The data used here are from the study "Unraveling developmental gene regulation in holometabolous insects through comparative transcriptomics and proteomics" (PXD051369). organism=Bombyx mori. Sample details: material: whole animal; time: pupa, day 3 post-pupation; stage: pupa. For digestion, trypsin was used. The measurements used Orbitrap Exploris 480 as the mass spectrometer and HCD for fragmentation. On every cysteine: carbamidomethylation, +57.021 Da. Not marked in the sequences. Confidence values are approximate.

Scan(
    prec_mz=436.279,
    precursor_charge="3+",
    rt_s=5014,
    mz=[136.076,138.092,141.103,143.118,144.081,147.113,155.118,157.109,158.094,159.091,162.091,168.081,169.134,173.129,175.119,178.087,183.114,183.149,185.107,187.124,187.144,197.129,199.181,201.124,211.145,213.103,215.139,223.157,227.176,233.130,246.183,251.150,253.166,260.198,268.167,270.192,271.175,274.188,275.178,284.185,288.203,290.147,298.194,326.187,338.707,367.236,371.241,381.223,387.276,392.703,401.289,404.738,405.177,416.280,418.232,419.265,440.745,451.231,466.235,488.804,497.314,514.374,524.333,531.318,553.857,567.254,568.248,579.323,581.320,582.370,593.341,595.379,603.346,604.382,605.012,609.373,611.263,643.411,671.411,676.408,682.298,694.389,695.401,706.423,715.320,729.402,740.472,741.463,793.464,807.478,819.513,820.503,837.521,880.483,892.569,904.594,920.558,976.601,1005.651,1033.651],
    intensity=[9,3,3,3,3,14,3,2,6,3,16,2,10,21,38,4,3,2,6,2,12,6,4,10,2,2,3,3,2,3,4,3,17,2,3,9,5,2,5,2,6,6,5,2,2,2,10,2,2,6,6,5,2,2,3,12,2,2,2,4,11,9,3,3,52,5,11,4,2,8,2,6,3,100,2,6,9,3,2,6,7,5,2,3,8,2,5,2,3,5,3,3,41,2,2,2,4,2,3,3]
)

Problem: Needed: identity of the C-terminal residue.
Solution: Arginine [R].

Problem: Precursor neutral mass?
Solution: Take the m/z, subtract 1.00728, multiply what remains by 3, and you get 1305.815 Da.

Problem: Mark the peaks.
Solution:
157.109 → y1-H2O
158.094 → y1-NH3
173.129 → a2
175.119 → y1
183.114 → b2-H2O
187.144 → internal TI-CO
197.129 → internal TI-H2O
199.181 → internal LI-CO
201.124 → b2
215.139 → internal TI
227.176 → internal LI
270.192 → y2-H2O
271.175 → y2-NH3
275.178 → b5-H2O++
284.185 → b5++
288.203 → y2
371.241 → internal TIR
401.289 → y3
419.265 → y7++
488.804 → y8-NH3++
497.314 → y8++
514.374 → y4
553.857 → y9++
595.379 → y10-H2O++
604.382 → y10++
643.411 → y5
740.472 → y6
793.464 → b7
819.513 → y7-H2O
820.503 → y7-NH3
837.521 → y7
976.601 → y8-NH3

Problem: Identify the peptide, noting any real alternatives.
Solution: VTIRPPELIIR
ID confidence: very high, 99%

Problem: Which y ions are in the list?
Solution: y1, y2, y3, y4, y5, y6, y7, y8, y9 and y10.

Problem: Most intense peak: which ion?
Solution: m/z 604.382 is labelled y10++, which refers to the last 10 residues (TIRPPELIIR), charge 2+.

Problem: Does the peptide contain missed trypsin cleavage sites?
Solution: No, none.